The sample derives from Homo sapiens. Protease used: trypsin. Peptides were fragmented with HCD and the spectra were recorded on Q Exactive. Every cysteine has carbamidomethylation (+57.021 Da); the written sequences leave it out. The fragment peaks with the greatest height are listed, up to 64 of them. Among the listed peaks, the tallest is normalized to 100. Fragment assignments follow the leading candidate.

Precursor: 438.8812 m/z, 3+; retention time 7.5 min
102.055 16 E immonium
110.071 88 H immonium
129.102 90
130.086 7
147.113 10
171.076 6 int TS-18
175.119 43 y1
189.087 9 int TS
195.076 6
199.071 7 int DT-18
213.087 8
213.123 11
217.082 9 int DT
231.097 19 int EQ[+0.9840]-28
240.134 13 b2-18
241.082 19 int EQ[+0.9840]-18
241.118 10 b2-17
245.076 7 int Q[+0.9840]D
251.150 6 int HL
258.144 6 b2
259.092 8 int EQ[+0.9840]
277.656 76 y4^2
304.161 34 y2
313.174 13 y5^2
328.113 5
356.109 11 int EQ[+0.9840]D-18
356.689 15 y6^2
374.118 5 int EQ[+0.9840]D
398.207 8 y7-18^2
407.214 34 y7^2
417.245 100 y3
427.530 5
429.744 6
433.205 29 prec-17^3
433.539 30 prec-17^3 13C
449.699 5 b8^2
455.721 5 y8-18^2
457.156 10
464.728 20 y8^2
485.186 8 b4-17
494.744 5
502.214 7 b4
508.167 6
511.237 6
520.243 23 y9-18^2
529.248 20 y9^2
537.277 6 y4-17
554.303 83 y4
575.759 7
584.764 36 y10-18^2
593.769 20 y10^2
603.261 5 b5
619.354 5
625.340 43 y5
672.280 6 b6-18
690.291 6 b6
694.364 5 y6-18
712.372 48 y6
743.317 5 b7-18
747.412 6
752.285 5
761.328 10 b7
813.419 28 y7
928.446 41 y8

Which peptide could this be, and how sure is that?
KEQ[+0.9840]DTSAHLER (prob. 0.99)

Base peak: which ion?
At m/z 417.245: y3, corresponding to the last 3 residues (LER), charge 1+.